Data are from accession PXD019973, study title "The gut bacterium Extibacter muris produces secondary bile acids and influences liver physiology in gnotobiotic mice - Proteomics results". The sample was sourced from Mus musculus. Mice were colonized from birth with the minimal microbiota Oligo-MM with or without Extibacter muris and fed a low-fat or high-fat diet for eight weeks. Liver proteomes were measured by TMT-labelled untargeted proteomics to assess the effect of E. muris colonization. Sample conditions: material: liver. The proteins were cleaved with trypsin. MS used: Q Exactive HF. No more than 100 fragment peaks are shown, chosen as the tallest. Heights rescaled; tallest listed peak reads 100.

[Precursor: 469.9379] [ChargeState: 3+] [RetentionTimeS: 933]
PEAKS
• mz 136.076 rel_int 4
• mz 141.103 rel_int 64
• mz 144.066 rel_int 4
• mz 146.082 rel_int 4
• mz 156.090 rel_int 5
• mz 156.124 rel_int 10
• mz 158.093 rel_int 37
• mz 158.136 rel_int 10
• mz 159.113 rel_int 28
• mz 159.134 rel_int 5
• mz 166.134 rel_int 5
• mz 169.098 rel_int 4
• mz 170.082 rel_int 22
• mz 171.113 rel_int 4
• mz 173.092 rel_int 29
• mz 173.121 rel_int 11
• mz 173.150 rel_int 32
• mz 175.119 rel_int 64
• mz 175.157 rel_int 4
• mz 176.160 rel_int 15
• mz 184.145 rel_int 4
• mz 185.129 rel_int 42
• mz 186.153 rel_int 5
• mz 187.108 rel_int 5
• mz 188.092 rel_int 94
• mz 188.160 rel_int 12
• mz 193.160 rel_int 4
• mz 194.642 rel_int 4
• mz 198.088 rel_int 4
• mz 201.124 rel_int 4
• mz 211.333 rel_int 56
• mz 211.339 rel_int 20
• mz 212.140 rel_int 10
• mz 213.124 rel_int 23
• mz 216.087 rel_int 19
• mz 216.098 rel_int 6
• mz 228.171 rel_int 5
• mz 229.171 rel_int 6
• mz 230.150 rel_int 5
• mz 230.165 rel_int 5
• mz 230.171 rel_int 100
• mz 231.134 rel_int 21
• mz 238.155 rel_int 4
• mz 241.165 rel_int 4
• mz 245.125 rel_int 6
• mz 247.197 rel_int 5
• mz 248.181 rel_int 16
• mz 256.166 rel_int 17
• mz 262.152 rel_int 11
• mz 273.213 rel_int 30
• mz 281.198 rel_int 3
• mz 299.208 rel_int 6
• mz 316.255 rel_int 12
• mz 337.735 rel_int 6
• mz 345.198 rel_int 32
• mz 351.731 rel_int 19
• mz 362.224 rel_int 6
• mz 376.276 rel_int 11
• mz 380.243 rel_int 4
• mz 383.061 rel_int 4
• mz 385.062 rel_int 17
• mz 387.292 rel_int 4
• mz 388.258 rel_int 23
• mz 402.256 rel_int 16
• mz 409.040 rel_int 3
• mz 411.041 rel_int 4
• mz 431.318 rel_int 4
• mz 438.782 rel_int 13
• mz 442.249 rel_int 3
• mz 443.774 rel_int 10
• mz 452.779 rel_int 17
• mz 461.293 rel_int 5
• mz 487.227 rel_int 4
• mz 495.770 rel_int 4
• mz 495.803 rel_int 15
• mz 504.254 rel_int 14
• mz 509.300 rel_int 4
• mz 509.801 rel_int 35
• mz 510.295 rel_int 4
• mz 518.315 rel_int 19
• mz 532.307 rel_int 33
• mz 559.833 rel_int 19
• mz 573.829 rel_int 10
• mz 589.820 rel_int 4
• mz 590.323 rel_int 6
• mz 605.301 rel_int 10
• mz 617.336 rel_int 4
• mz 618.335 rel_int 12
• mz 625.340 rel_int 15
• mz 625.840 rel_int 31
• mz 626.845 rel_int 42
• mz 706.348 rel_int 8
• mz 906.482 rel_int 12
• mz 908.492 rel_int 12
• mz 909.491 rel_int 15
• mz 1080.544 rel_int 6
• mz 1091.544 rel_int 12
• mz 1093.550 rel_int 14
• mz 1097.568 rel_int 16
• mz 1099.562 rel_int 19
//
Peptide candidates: {"[TMT6plex]-DK[TMT6plex]TTNQSR": 0.99}
Mods: a TMT 6/10/11-plex tag on the N-terminus and a TMT 6/10/11-plex tag on K2 | Elemental formula: C52[13C]8H104N16[15N]2O20 | Mass error: +2.5 ppm | Cleavages seen: 7 of 7 | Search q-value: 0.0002 | Protein: DAZ-associated protein 1 (Dazap1, Q9JII5) | Position in protein: 44-51 | Measured neutral mass: 1406.792 Da | Stretches of unproven order: none
Fragment ions:
ion	m/z
cleaved tag	230.171
y1	175.119
y1-NH3	158.093
b5++	509.801
y7++	532.307
b1	345.198
b2++	351.731
b4++	452.779
b3++	402.256
y4	504.254
y2	262.152
b4-H2O++	443.774
b6++	573.829
y5	605.301
y6	706.348
y2-NH3	245.125
y4-NH3	487.227